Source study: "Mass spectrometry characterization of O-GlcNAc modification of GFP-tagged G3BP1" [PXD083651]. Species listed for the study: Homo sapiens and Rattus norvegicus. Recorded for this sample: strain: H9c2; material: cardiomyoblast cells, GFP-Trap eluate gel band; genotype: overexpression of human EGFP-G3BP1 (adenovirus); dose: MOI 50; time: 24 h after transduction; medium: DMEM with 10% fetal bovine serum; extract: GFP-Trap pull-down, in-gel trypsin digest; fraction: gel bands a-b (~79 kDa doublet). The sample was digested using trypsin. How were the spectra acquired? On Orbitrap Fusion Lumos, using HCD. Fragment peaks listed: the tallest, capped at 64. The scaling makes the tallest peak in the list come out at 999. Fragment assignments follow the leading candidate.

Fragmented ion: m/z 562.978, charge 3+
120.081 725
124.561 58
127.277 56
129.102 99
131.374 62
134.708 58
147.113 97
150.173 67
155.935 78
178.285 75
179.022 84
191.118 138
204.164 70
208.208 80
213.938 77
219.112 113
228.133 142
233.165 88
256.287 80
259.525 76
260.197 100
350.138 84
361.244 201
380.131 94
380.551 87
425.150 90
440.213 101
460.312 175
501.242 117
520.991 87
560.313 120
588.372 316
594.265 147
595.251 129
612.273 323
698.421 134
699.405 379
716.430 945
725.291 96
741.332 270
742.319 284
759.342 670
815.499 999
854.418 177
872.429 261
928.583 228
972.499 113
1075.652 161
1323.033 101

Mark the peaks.
  147.113 y(1) +K
  260.197 y(2) +L
  361.244 y(3) +T
  460.312 y(4) +V
  588.372 y(5) +Q
  716.430 y(6) +Q
  815.499 y(7) +V
  928.583 y(8) +L
  1075.652 y(9) +F
  612.273 b(7)
  759.342 b(8) +F
  872.429 b(9) +L
  129.102 y(1)-H2O
  698.421 y(6)-H2O
  699.405 y(6)-NH3
  594.265 b(7)-H2O
  595.251 b(7)-NH3
  741.332 b(8)-H2O
  742.319 b(8)-NH3
  854.418 b(9)-H2O
  228.133 internal-VQ
  120.081 immonium F

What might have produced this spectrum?
GPSGQGQFLVQQVTLK (99%)

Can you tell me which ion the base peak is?
Assignment for m/z 815.499: y(7), i.e. the last 7 residues (VQQVTLK), charge 1+.

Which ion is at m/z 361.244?
m/z 361.244, ion y(3), the last 3 residues (TLK), charge 1+.

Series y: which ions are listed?
y1, y2, y3, y4, y5, y6, y7, y8 and y9.